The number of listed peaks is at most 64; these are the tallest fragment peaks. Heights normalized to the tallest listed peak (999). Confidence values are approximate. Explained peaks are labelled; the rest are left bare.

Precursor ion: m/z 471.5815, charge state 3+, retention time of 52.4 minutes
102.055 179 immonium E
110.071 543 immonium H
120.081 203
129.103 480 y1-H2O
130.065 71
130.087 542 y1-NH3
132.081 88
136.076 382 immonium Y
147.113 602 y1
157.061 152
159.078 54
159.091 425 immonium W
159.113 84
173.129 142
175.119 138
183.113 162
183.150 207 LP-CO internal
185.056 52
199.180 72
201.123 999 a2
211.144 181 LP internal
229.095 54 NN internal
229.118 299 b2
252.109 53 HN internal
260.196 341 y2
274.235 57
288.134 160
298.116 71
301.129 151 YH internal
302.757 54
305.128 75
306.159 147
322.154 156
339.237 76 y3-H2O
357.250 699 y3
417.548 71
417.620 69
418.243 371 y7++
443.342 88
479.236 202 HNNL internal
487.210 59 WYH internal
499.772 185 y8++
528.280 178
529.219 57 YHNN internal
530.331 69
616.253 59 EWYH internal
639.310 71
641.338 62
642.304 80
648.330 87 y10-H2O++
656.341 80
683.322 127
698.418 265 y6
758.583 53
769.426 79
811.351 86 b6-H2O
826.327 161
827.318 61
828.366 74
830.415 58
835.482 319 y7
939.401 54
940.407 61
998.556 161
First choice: VEWYHNNLPLK 0.99
Modified residues: none
Molecular formula: C67H97N17O17
Calculated monoisotopic mass: 1411.7248 Da
Precursor mass error: -1.5 ppm
Backbone bonds with an ion: 7 of 10
Protein match: Titin (sls, Q9I7U4)
Residues: 1591-1601
Observed mass: 1411.723 Da
Residues whose order the peaks leave open: V1-E2, N6-L8

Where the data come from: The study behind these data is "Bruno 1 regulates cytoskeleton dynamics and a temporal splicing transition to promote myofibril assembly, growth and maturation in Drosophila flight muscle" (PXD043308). Sample species: Drosophila melanogaster. Sample details: material: flight muscle. The digest was prepared with trypsin. Spectra were recorded on Q Exactive HF using HCD fragmentation.